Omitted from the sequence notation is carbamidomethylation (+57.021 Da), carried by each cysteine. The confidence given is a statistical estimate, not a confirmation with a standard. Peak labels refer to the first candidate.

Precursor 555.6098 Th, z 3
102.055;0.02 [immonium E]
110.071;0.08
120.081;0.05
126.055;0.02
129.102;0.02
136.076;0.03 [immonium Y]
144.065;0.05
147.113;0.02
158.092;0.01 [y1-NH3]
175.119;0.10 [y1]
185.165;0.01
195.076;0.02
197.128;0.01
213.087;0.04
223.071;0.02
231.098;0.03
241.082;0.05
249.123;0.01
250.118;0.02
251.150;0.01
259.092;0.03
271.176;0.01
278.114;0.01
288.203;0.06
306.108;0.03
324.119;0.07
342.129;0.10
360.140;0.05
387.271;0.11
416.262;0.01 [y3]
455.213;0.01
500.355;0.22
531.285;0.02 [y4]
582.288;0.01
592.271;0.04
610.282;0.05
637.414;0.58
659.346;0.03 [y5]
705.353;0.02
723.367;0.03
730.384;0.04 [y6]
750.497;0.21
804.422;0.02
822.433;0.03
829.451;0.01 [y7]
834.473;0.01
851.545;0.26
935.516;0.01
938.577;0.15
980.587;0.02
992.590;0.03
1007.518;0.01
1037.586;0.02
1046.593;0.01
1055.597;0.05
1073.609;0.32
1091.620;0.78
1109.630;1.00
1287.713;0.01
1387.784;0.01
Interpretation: VYDESLEVAQDLQR
Estimated confidence: 0.85
Also possible: something else, 0.15
Mods: none | Formula: C71H113N19O27 | Calculated mass: 1663.8053 Da | Mass error: +1.3 ppm | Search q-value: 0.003 | Order taken from the database: V1-E7, L12-Q13

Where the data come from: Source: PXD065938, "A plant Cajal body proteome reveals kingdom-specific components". Source organism: Nicotiana benthamiana. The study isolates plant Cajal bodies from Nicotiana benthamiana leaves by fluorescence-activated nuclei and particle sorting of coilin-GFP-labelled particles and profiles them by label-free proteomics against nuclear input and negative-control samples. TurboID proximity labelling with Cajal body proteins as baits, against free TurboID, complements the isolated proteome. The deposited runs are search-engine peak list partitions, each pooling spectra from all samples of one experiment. Peptides were produced with trypsin as the protease. Peaks come from MaxQuant's processed lists, in which most multiply charged fragments are given as 1+.